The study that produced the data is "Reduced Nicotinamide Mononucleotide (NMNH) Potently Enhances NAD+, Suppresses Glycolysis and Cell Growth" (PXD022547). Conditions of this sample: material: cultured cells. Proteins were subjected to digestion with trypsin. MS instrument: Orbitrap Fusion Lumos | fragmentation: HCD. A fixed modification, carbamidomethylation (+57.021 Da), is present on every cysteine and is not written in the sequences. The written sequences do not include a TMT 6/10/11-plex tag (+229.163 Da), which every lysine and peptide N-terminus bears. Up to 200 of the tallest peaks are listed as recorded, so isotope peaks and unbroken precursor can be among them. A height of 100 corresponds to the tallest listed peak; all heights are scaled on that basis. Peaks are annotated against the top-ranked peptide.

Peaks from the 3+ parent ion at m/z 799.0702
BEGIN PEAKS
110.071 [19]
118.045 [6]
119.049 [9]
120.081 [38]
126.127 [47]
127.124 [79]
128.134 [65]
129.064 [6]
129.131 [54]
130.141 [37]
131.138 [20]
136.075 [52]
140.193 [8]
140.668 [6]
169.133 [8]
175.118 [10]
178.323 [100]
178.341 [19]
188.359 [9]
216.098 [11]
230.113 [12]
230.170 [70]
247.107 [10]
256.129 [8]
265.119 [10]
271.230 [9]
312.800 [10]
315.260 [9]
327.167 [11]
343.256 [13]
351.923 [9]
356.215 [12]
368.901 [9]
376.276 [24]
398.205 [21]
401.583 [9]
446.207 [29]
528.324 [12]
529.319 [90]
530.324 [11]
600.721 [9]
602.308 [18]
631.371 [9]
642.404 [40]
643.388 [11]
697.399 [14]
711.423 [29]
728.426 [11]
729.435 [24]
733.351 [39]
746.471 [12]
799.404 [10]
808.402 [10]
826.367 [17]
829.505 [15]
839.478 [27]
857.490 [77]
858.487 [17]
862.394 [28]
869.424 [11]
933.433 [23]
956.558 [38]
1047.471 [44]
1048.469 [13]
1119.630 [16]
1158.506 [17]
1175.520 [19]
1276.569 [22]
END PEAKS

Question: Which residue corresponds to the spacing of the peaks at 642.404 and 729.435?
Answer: The step is 87.031; serine (S) has residue mass 87.032 and matches it.

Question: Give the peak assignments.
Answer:
* 446.207 = y4
* 602.308 = y5
* 733.351 = y6
* 862.394 = y7
* 933.433 = y8
* 1047.471 = y9
* 1175.520 = y10
* 1276.569 = y11
* 343.256 = b1
* 529.319 = b3
* 642.404 = b4
* 729.435 = b5
* 857.490 = b6
* 956.558 = b7
* 1119.630 = b8
* 1158.506 = y10-NH3
* 711.423 = b5-H2O
* 839.478 = b6-H2O
* 315.260 = a1
* 216.098 = internal-SQ
* 230.113 = internal-TQ
* 247.107 = internal-YT-H2O
* 265.119 = internal-YT
* 136.075 = imm(Y)
* 230.170 = cleaved tag
* 126.127 = reporter ion
* 127.124 = reporter ion
* 128.134 = reporter ion
* 129.131 = reporter ion
* 130.141 = reporter ion
* 131.138 = reporter ion
* 530.324 = b3+i
* 858.487 = b6+i
* 1048.469 = y9+i

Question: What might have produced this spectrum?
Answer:
1) IADISQVYTQNAEMRPLGC [high, 99%]

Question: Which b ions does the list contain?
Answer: b1, b3, b4, b5, b6, b7 and b8.